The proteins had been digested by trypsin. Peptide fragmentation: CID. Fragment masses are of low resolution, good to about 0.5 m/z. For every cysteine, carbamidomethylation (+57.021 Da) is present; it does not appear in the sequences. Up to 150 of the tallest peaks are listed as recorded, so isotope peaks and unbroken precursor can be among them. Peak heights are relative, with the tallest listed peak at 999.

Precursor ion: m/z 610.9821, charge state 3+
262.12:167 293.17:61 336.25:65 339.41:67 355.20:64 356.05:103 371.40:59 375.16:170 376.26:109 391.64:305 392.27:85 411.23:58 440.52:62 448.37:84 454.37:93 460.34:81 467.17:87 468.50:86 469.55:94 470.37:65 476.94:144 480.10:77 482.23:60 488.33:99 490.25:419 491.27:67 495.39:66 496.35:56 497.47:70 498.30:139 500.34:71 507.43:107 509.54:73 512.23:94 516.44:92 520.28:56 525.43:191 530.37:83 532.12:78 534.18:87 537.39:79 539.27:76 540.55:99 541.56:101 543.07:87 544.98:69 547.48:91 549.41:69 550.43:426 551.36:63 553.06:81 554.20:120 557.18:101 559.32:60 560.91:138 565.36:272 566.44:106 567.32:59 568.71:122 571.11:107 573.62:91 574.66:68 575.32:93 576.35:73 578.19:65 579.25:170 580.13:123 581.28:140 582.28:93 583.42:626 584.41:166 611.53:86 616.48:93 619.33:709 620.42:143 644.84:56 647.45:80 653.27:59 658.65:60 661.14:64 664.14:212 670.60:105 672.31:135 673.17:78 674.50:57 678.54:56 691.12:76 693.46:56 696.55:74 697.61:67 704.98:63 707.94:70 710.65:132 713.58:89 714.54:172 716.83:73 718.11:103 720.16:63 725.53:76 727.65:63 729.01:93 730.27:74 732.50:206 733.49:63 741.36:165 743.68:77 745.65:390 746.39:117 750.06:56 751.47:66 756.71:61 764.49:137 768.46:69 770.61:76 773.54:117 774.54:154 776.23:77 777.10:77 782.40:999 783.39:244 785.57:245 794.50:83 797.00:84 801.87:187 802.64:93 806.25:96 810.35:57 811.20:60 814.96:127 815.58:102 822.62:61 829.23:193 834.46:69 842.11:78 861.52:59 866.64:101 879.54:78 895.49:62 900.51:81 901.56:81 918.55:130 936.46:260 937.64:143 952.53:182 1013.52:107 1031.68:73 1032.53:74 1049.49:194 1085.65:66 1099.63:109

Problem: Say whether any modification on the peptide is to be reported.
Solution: The answer is no.

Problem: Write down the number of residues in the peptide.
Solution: 16 amino acid residues.

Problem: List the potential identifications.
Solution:
* TTTLALMFGLYEDLSR (almost certain, 99%)

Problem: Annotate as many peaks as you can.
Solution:
262.12 → y2 +SR
375.16 → y3 +L
490.25 → y4 +D
619.33 → y5 +E
782.40 → y6 +Y
391.64 → y6++
895.49 → y7 +L
952.53 → y8 +G
476.94 → y8++
1099.63 → y9 +F
550.43 → y9++
672.31 → y11++ +LM
707.94 → y12++ +A
764.49 → y13++ +L
814.96 → y14++ +T
488.33 → b5
879.54 → b8 +LMF
936.46 → b9 +G
1049.49 → b10 +L
525.43 → b10++
729.01 → b13++ +YED
785.57 → b14++ +L
583.42 → b6-H2O
491.27 → y4 13C
584.41 → b6-H2O 13C
620.42 → y5 13C
783.39 → y6 13C
937.64 → b9 13C

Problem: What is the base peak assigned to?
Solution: m/z: 782.40 | Ion: y6 | Description: the last 6 residues (YEDLSR), charge 1+

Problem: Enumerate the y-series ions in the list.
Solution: y2, y3, y4, y5, y6, y7, y8, y9, y11, y12, y13 and y14.

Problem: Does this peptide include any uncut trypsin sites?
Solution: No site was missed.

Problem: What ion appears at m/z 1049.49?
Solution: Peak at m/z 1049.49, assigned b10: the first 10 residues (TTTLALMFGL), charge 1+.